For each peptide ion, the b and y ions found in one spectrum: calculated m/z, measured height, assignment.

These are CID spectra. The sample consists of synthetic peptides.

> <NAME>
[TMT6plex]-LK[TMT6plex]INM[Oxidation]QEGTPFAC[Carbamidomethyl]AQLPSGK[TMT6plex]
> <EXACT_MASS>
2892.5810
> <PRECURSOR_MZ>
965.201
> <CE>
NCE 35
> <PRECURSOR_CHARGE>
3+
# mass I Annotation
376.276 300 y1
433.297 300 y2
464.323 100 b4(2+)
520.329 400 y3
601.870 100 b6(2+)
617.382 10000 y4
666.391 700 b7(2+)
694.902 500 b8(2+)
700.512 200 b2
702.879 1600 y11(2+)
730.466 2100 y5
745.426 2500 b9(2+)
753.403 200 y12(2+)
793.952 100 b10(2+)
813.596 300 b3
858.525 1100 y6
867.487 1000 b11(2+)
903.005 1400 b12(2+)
910.464 300 y15(2+)
927.639 200 b4
929.562 1899 y7
983.021 700 b13(2+)
983.982 700 y16(2+)
1018.539 900 b14(2+)
1074.675 300 b5
1082.568 3201 b15(2+)
1089.592 1500 y8
1097.545 200 y18(2+)
1139.110 5298 b16(2+)
1160.630 900 y9
1187.637 100 b17(2+)
1202.733 200 b6
1231.153 200 b18(2+)
1259.664 100 b19(2+)
1276.174 200 y19(2+)
1307.698 200 y10
1331.776 400 b7
1388.797 200 b8
1404.751 2100 y11
1489.845 2000 b9
1562.820 300 y13
1733.966 200 b11
1805.003 200 b12
END

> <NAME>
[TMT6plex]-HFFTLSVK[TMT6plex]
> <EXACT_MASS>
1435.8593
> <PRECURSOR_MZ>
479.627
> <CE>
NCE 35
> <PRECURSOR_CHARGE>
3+
# mass I Annotation
238.176 204 y2(2+)
281.692 306 y3(2+)
331.187 919 b3(2+)
338.234 816 y4(2+)
367.229 306 b1
376.276 10000 y1
381.710 4387 b4(2+)
388.758 306 y5(2+)
438.252 5410 b5(2+)
462.292 204 y6(2+)
475.344 2754 y2
514.298 510 b2
531.303 919 b7(2+)
562.376 8672 y3
661.366 1428 b3
675.460 1021 y4
762.414 1428 b4
776.508 408 y5
875.498 510 b5
962.530 102 b6
END

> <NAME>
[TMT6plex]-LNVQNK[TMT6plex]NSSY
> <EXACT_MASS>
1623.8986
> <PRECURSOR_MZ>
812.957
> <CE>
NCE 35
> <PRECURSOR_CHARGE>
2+
# mass I Annotation
343.254 1700 b1
457.297 2700 b2
471.248 200 y6(2+)
556.366 1500 b3
578.366 800 b6(2+)
584.812 400 y8(2+)
635.388 3701 b7(2+)
641.833 500 y9(2+)
678.904 2500 b8(2+)
684.424 2000 b4
722.420 10000 b9(2+)
798.467 1600 b5
827.446 1400 y5
941.489 2100 y6
1069.548 2400 y7
1155.725 100 b6
1168.616 1300 y8
1282.659 3000 y9
END

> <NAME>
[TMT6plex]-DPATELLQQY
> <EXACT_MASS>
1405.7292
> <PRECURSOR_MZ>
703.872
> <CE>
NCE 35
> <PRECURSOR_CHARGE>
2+
# mass I Annotation
310.140 2203 y2
345.197 847 b1
438.198 1864 y3
513.287 847 b3
551.282 1694 y4
614.335 5762 b4
664.366 1356 y5
743.377 2373 b5
793.409 339 y6
856.461 5591 b6
894.457 508 y7
969.545 10000 b7
1062.547 678 y9
1097.604 6611 b8
END

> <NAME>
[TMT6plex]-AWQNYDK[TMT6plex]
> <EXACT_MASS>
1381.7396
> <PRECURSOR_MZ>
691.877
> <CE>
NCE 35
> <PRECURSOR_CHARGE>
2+
# mass I Annotation
301.207 2300 b1
376.276 8999 y1
487.287 1899 b2
491.303 1400 y2
615.345 2500 b3
654.366 1500 y3
729.388 1300 b4
768.409 2600 y4
892.451 1000 b5
896.468 1600 y5
1007.478 10000 b6
1082.547 3201 y6
END

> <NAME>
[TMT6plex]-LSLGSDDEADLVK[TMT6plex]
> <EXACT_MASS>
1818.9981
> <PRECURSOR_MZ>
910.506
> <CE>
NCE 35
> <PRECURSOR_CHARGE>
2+
# mass I Annotation
343.254 1700 b1
376.276 4399 y1
430.286 2000 b2
475.344 1500 y2
543.370 1600 b3
588.428 10000 y3
600.392 1100 b4
687.424 800 b5
703.455 1300 y4
774.492 2100 y5
802.451 6401 b6
903.535 1400 y6
917.478 4099 b7
1018.562 4700 y7
1046.520 1700 b8
1117.557 1000 b9
1133.589 700 y8
1220.621 1000 y9
1232.584 9502 b10
1277.642 3000 y10
1345.668 1801 b11
1390.726 1200 y11
1444.737 3101 b12
1477.758 2900 y12
END

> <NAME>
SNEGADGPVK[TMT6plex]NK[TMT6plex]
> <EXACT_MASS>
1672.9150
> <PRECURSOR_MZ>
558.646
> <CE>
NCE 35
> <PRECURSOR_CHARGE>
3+
# mass I Annotation
202.082 900 b2
331.125 1000 b3
376.276 1400 y1
388.146 400 b4
424.292 2900 y3(2+)
459.183 1400 b5
473.826 600 y4(2+)
490.319 2500 y2
522.352 7402 y5(2+)
550.863 8301 y6(2+)
574.210 2300 b6
592.809 1600 b10(2+)
608.377 7598 y7(2+)
631.232 400 b7
643.895 2900 y8(2+)
649.831 500 b11(2+)
672.406 10000 y9(2+)
728.285 900 b8
736.927 1500 y10(2+)
793.949 100 y11(2+)
827.353 300 b9
END

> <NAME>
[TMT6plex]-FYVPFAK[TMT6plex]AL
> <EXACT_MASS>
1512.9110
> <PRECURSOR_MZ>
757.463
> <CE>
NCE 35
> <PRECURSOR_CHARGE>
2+
# mass I Annotation
377.239 1500 b1
540.302 4500 b2
560.397 600 y3
631.434 600 y4
639.370 6099 b3
656.397 3101 b7(2+)
691.915 2700 b8(2+)
778.502 300 y5
875.555 10000 y6
883.492 300 b5
954.529 300 b6
974.624 1700 y7
1137.687 1700 y8
END

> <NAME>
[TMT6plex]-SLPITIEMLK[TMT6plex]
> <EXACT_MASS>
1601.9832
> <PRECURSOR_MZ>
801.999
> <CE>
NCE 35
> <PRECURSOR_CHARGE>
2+
# mass I Annotation
317.202 3201 b1
376.276 2200 y1
430.286 4800 b2
431.767 1100 y5(2+)
489.360 1200 y2
527.339 300 b3
587.359 200 y8(2+)
620.400 2600 y3
640.423 1700 b4
643.901 300 y9(2+)
741.471 1200 b5
749.443 2400 y4
854.555 1000 b6
862.527 1200 y5
963.575 2100 y6
983.597 1700 b7
1076.659 500 y7
1114.638 1000 b8
1173.711 10000 y8
1227.722 1200 b9
1286.796 1000 y9
END

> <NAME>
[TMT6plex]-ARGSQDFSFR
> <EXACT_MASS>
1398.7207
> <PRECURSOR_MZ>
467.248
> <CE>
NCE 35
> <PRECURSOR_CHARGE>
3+
# mass I Annotation
175.119 1000 y1
229.158 400 b2(2+)
257.669 300 b3(2+)
278.648 400 y4(2+)
301.207 400 b1
322.187 400 y2
365.214 600 b5(2+)
400.190 100 y6(2+)
409.219 1400 y3
422.727 10000 b6(2+)
443.706 200 y7(2+)
457.308 900 b2
496.262 1100 b7(2+)
539.778 4399 b8(2+)
556.288 6299 y4
601.362 300 b4
613.312 2900 b9(2+)
671.315 1600 y5
799.373 200 y6
943.427 200 y8
1078.548 200 b8
END

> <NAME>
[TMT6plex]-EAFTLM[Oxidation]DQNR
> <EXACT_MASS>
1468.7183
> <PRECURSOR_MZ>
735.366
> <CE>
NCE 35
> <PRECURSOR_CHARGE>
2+
# mass I Annotation
359.213 1666 b1
417.220 10000 y3
577.318 1666 b3
791.450 1666 b5
1053.512 6665 b7
END